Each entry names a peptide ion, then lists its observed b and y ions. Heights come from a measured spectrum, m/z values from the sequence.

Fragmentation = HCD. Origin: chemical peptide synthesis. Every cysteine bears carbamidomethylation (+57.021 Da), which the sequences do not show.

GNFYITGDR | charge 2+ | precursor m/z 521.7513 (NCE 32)
172.072 (4800) "b2"
175.119 (1801) "y1"
290.146 (100) "y2"
319.140 (2800) "b3"
347.167 (1801) "y3"
448.215 (7100) "y4"
482.203 (200) "b4"
561.299 (10000) "y5"
724.362 (6299) "y6"
871.431 (2000) "y7"

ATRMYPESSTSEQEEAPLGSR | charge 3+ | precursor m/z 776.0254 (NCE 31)
173.092 (100) "b2"
175.119 (700) "y1"
262.151 (400) "y2"
265.158 (2000) "y5^2"
319.172 (1899) "y3"
329.193 (500) "b3"
360.679 (500) "b6^2"
425.200 (700) "b7^2"
432.257 (600) "y4"
460.234 (500) "b4"
468.716 (800) "b8^2"
529.309 (10000) "y5"
562.756 (200) "b10^2"
600.346 (5200) "y6"
606.272 (200) "b11^2"
623.297 (5801) "b5"
670.793 (200) "b12^2"
720.350 (200) "b6"
729.389 (6299) "y7"
799.344 (700) "b14^2"
849.392 (2500) "b7"
852.390 (200) "y16^2"
858.432 (5400) "y8"
863.865 (200) "b15^2"
899.383 (200) "b16^2"
936.424 (1899) "b8"
986.490 (3501) "y9"
1023.456 (1400) "b9"
1115.533 (1200) "y10"
1124.504 (1801) "b10"
1202.565 (1600) "y11"
1211.536 (900) "b11"
1340.579 (1700) "b12"

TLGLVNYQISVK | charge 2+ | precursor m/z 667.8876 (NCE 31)
147.113 (1200) "y1"
215.139 (5400) "b2"
246.181 (500) "y2"
272.160 (7500) "b3"
333.213 (2400) "y3"
385.245 (1600) "b4"
446.297 (1801) "y4"
475.769 (200) "y8^2"
484.313 (300) "b5"
574.356 (1300) "y5"
617.364 (100) "y11^2"
737.419 (2600) "y6"
851.462 (6899) "y7"
950.531 (6401) "y8"
1063.615 (1000) "y9"
1120.636 (10000) "y10"
1233.720 (100) "y11"